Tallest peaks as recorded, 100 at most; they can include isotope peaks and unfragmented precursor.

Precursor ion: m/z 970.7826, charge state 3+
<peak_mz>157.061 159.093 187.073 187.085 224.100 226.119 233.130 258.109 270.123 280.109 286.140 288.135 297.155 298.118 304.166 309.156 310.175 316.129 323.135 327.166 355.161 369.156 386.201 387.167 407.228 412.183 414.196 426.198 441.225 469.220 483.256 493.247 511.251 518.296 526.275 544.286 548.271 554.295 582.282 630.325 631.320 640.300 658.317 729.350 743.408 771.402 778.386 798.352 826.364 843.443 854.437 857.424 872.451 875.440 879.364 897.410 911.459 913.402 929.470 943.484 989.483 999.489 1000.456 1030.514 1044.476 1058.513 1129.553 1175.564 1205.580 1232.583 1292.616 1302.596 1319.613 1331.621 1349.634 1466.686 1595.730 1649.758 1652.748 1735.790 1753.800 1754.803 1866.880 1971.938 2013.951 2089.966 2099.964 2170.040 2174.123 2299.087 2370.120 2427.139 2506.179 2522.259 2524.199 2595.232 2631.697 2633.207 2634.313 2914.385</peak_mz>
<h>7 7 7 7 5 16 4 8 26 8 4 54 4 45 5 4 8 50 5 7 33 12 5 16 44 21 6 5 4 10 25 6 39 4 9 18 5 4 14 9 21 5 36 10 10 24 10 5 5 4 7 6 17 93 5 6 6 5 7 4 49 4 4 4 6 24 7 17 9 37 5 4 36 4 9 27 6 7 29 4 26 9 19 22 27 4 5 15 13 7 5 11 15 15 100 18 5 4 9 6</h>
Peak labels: 159.09 -> imm(W), 187.07 -> int EG, 226.12 -> int APG, 258.11 -> int GAE, 286.14 -> int EGV, 288.14 -> a(2), 297.16 -> int APGA, 298.12 -> b(2)-H2O, 304.17 -> int GVF, 310.18 -> y(2), 316.13 -> b(2), 355.16 -> int PGAE, 369.16 -> b(3)-H2O, 387.17 -> b(3), 407.23 -> y(3), 412.18 -> int PGAEG, 469.22 -> int PFSH, 511.25 -> int PGAEGV, 526.28 -> y(4)-H2O, 544.29 -> y(4), 631.32 -> y(5), 778.39 -> y(6), 857.42 -> y(7)-H2O, 875.44 -> y(7), 897.41 -> b(9), 989.48 -> y(8), 1044.48 -> b(10), 1175.56 -> y(9), 1232.58 -> y(10), 1302.60 -> y(11)-NH3, 1319.61 -> y(11), 1466.69 -> y(12), 1595.73 -> y(13), 1652.75 -> y(14), 1735.79 -> b(17), 1753.80 -> y(15), 1754.80 -> y(15) isotope, 1866.88 -> y(16), 2013.95 -> y(17), 2170.04 -> y(19), 2299.09 -> y(20), 2370.12 -> y(21), 2427.14 -> y(22), 2506.18 -> y(23)-H2O, 2524.20 -> y(23), 2595.23 -> y(24)
What it could be:
1) EWAPGAEGVFLTGEFSGWNPFSHPYK - 0.99
Modifications: none
Molecular formula: C139H184N32O38
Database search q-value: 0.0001
Source protein: 1,4-alpha-glucan branching enzyme (Gbe1, A0A0G2JTB2)
Species: Rattus norvegicus

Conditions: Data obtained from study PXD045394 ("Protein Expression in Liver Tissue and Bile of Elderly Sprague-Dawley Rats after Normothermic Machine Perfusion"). The sample was taken from Rattus norvegicus. Experimental condition: strain: Sprague-Dawley; material: liver tissue. Digest: trypsin. Instrument of acquisition: impact II.